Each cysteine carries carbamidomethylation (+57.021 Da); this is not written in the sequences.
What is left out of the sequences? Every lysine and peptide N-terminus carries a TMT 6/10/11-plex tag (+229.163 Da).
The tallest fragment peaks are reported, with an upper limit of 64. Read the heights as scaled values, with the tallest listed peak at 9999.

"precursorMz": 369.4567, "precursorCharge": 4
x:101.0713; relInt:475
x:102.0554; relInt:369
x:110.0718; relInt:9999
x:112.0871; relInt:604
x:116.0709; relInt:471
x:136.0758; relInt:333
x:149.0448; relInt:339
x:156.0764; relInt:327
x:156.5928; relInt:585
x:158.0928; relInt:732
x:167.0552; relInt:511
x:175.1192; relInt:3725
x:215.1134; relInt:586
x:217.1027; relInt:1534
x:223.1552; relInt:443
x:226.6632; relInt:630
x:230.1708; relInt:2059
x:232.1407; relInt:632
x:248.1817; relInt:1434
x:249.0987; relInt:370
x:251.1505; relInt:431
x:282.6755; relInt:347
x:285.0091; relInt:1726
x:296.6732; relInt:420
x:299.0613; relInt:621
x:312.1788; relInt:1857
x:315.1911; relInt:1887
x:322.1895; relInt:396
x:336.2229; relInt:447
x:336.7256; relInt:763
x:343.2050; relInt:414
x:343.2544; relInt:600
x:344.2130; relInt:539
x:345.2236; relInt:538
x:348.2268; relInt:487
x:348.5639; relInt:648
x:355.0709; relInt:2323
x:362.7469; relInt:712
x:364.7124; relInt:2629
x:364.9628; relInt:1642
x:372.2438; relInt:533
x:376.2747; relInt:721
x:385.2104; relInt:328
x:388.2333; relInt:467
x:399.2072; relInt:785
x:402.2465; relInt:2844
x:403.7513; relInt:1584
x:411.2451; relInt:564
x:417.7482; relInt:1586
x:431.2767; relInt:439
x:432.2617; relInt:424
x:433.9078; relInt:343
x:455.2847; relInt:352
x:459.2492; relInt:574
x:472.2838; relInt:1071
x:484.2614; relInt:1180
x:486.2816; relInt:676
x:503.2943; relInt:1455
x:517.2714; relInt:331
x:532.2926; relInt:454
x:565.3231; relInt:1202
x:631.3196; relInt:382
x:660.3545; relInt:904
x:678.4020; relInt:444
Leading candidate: NSTQHLGPVHR, secure, 99%
PTMs: only the fixed ones; Precursor error: -1.8 ppm; Share of listed intensity explained: 40%; Cleavages seen: 9 of 10; Source protein: NCK associated protein 1 like (Nckap1l, A0ABK0L3V1); Neutral mass: 1473.798 Da; Order not shown by the fragments: S2-T3
What each peak is: 101.0713 is Imm-Q, 110.0718 is Imm-H, 112.0871 is Imm-R-17, 156.5928 is y2^2, 158.0928 is y1-17, 175.1192 is y1, 230.1708 is tag ion, 312.1788 is y2, 344.2130 is b1, 399.2072 is b5^2, 411.2451 is y3, 484.2614 is b7^2, 532.2926 is b3, 565.3231 is y5, 660.3545 is b4, 678.4020 is y6

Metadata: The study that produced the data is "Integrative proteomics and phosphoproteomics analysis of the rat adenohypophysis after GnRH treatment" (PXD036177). In terms of species, the sample is from Rattus norvegicus. Sample conditions: material: adenohypophysis; multiplexed conditions: negative control and GnRH (gonadorelin) treated. Digestion of the proteins employed trypsin. Acquisition details: instrument Q Exactive HF, fragmentation HCD.